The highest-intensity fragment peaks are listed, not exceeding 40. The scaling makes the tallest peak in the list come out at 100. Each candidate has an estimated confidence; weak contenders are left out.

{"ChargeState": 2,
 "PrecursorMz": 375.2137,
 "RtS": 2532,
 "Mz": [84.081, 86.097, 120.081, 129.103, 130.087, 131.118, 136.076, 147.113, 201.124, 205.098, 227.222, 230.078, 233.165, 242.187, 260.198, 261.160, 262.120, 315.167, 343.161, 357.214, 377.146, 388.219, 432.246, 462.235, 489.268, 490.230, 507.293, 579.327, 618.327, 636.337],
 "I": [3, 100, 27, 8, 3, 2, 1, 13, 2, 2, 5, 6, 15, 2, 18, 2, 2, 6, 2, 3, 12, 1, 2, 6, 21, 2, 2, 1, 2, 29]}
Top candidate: IFGGDIK
P(correct): 95%
Mods: none
Calculated monoisotopic mass: 748.4119 Da
Precursor mass error: +1.2 ppm
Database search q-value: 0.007
Source protein: Protein disulfide-isomerase (p4hb, A0A0R4IPV5)
Protein's organism: Danio rerio
Identified fragments:
mz,ion
86.097,imm. L/I
636.337,y6
120.081,imm. F
489.268,y5
260.198,y2
233.165,a2
147.113,y1
377.146,FGGD internal
129.103,y1-H2O
462.235,a5
230.078,GGD internal
130.087,y1-NH3
357.214,y3-H2O
84.081,imm. K-NH3
261.160,b2
262.120,FGG internal
432.246,y4
618.327,y6-H2O
343.161,GGDI internal
205.098,FG internal
242.187,y2-H2O
490.230,b5

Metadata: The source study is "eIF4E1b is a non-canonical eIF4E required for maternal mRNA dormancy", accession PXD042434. The sample is from Danio rerio. Digestion enzyme: trypsin. Dissociation method: HCD.